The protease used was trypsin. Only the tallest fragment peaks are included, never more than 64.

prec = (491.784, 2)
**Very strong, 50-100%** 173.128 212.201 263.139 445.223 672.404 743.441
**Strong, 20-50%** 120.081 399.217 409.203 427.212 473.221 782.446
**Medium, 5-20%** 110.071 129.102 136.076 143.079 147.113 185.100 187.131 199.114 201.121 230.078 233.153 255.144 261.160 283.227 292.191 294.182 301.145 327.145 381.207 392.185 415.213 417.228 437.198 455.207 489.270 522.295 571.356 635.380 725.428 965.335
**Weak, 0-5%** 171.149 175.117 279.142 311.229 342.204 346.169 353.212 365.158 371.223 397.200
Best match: SLFLLDFK
How sure: 99%
Cleavage: one end was not made by the enzyme; Residues whose order the peaks leave open: S1-L2
Ions assigned: 120.081 is F immonium, 129.102 is y1-H2O, 147.113 is y1, 173.128 is a2, 201.121 is b2, 294.182 is y2, 342.204 is int LLD, 392.185 is y3-NH3, 409.203 is y3, 489.270 is int FLLD, 522.295 is y4, 635.380 is y5, 782.446 is y6